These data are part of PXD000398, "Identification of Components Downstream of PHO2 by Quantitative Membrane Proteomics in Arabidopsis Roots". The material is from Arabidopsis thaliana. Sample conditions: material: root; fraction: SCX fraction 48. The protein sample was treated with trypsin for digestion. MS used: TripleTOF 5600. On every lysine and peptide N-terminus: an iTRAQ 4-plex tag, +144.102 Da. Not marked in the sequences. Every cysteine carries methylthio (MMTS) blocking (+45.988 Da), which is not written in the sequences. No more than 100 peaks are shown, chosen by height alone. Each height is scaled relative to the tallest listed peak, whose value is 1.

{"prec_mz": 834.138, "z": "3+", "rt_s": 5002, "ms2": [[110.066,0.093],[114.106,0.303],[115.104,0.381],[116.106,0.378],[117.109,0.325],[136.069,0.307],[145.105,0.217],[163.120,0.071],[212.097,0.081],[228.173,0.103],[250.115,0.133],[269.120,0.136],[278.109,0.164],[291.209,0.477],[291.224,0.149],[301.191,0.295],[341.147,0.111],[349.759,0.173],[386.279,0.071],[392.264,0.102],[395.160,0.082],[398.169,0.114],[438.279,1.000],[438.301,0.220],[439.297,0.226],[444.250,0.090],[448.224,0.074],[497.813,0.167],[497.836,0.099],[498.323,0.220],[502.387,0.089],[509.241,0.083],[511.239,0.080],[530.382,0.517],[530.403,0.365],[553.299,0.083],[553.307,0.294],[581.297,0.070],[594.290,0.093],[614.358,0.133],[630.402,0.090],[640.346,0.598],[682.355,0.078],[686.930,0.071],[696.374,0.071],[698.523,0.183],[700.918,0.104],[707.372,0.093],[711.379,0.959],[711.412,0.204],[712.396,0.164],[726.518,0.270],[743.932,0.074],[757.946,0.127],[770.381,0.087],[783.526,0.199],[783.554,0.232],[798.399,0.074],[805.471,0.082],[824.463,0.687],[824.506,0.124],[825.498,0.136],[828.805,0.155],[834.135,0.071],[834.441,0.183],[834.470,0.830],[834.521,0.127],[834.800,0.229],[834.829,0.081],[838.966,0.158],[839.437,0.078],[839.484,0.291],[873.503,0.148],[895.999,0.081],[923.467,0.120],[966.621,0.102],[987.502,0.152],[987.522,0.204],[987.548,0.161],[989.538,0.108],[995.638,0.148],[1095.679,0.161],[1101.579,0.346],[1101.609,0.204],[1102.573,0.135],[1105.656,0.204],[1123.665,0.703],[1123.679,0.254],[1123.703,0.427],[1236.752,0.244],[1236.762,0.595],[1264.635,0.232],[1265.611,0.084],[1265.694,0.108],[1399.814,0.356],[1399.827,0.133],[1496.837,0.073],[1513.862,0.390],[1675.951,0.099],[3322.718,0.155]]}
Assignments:
reporter: 114.106
reporter: 115.104
reporter: 116.106
reporter: 117.109
y1: 291.209
internal PNE: 341.147
b5++: 392.264
internal GPNE: 398.169
y2: 438.279
b7++: 497.813
a2: 502.387
b2: 530.382
y3: 553.307
internal PVGPNE: 594.290
y4: 640.346
y5: 711.379
b4: 726.518
b5: 783.526
y6: 824.463
b12++: 838.966
y7: 987.522
a8: 1095.679
y8: 1101.579
y8 iso1: 1102.573
b8-H2O: 1105.656
b8: 1123.665
b9: 1236.752
y9: 1264.635
b10: 1399.814
b11-NH3: 1496.837
b11: 1513.862
Peptide: LKPVGPNELYNYIASDFK
Conf.: very strong
Runners-up: nothing close
Molecular formula: C109[13C]9H182N25[15N]3O31
Calculated mass: 2499.3739 Da
Bond coverage: 14 of 17
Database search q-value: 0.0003
Neutral mass: 2499.392 Da